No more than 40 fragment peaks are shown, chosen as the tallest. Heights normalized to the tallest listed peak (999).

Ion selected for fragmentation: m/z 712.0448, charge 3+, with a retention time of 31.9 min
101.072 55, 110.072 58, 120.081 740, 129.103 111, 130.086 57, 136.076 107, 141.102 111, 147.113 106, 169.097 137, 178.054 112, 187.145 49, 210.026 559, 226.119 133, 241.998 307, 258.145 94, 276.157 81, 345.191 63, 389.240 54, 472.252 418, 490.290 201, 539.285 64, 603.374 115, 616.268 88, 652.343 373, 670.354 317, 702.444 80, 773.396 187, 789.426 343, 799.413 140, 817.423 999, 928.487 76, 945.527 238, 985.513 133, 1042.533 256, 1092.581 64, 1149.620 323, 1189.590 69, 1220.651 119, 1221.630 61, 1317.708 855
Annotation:
y1: 147.113
y2: 276.157
y3: 389.240
y4: 490.290
y5: 603.374
y6: 702.444
y8: 945.527
y10: 1149.620
y11: 1220.651
y12: 1317.708
b4: 472.252
b6: 670.354
b7: 817.423
b9: 985.513
b10: 1042.533
b11: 1189.590
y1-H2O: 129.103
y1-NH3: 130.086
y2-H2O: 258.145
b6-H2O: 652.343
b7-H2O: 799.413
a7: 789.426
internal PA-CO: 141.102
internal PA: 169.097
internal PAG: 226.119
imm. Q: 101.072
imm. F: 120.081
Suggested sequence: VRTDPTFPAGFQDVITIEK (prob. 99%)
Modifications: none
Monoisotopic mass: 2133.1106 Da
Precursor error: +0.9 ppm
Share of listed intensity explained: 79%
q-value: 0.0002
Source protein: 40S ribosomal protein S4 (ACA1_097000, L8GJ32)
Residues: 54-72
Taxon: Acanthamoeba castellanii
Order taken from the database: V1-D4, P5-T6, Q12-D13

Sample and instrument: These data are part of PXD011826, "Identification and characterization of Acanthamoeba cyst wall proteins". Material from Acanthamoeba castellanii str. Neff was analysed. Conditions of this sample: strain: Neff; material: purified mature cyst walls. Enzyme used for proteolysis: trypsin.